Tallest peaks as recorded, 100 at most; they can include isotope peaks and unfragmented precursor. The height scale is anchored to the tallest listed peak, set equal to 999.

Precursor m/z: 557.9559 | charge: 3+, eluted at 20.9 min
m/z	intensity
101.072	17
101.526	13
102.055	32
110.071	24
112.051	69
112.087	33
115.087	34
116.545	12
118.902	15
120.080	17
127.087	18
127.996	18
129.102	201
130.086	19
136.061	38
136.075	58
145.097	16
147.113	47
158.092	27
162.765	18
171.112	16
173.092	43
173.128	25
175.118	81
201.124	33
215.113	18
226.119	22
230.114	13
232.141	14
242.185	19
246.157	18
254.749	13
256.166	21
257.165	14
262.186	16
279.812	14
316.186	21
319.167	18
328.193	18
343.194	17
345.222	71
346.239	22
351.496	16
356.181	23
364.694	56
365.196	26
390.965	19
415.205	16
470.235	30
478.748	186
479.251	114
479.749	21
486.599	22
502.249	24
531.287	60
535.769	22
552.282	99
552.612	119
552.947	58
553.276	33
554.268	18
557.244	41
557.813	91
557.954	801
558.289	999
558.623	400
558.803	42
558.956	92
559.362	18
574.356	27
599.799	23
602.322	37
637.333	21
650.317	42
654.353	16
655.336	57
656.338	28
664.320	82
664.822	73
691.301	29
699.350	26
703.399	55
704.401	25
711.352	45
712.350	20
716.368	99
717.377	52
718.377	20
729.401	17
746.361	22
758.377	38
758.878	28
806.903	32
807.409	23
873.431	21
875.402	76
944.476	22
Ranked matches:
- RATQRDLDNAGELGR, 99%
Calculated monoisotopic mass: 1670.8448 Da; Precursor error: +0.6 ppm; Bonds covered: 9 of 14; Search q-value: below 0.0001; Protein match: DNA-directed RNA polymerase I subunit RPA1 (POLR1A, O95602); Location: 1371-1385; Protein's organism: Homo sapiens; Measured neutral mass: 1670.846 Da; Order not shown by the fragments: A2-D6, L7-D8
Fragment assignments: y(1) (175.118); y(2) (232.141); y(3) (345.222); y(5) (531.287); y(6) (602.322); y(7) (716.368); y(9) (944.476); y(14)++ (758.377); b(6)++ (364.694); b(8)++ (478.748); b(9)++ (535.769); b(11)++ (599.799); b(12)++ (664.320); y(1)-NH3 (158.092); y(2)-NH3 (215.113); y(3)-NH3 (328.193); y(7)-NH3 (699.350); b(6)-NH3 (711.352); b(6)-NH3++ (356.181); b(8)-NH3++ (470.235); precursor-NH3+++ (552.282); precursor+++ (557.954); imm. Q (101.072); imm. E (102.055); imm. R-NH3 (112.087); b(6)++ 13C (365.196); b(8)++ 13C (479.251); b(8)++ 13C2 (479.749); precursor-NH3+++ 13C (552.612); precursor-NH3+++ 13C2 (552.947); precursor-NH3+++ 13C3 (553.276); precursor+++ 13C (558.289); precursor+++ 13C2 (558.623); precursor+++ 13C3 (558.956); b(12)++ 13C (664.822); b(6)-NH3 13C (712.350); y(7) 13C (717.377); y(7) 13C2 (718.377); y(14)++ 13C (758.878)

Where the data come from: Taxon: Homo sapiens. Cleavage enzyme: trypsin. These are HCD spectra acquired on Orbitrap Exploris 240.